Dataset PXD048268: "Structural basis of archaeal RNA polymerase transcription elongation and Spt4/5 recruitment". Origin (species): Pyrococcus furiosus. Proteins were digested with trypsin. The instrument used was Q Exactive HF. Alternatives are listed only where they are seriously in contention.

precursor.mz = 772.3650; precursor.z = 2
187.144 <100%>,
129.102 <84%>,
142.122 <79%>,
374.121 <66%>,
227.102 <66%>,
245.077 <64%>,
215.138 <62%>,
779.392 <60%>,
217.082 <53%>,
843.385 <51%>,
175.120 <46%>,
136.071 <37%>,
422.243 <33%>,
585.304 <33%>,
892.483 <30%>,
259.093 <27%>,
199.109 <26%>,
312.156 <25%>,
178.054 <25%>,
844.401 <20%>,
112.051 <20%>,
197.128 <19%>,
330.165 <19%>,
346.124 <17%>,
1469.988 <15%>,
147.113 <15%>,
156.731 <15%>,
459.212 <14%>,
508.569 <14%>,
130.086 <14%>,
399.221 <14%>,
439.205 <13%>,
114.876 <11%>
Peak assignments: 147.11: y1 | 422.24: y3 | 585.30: y4 | 843.39: y6 | 215.14: b2 | 330.17: b3 | 459.21: b4 | 129.10: y1-H2O | 130.09: y1-NH3 | 779.39: y6-CH4SO | 197.13: b2-H2O | 312.16: b3-H2O | 187.14: a2 | 346.12: internal TDE | 374.12: internal DEE
Best match: LTDEEIEEYM(ox)KK
Probability: 99%
Other possibilities: none
Formula: C66H106N14O26S
Theoretical neutral mass: 1542.7123 Da
Mass error: +2.0 ppm
Matched intensity: 52%
Cleavages seen: 7 of 11
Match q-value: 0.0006
Measured neutral mass: 1542.715 Da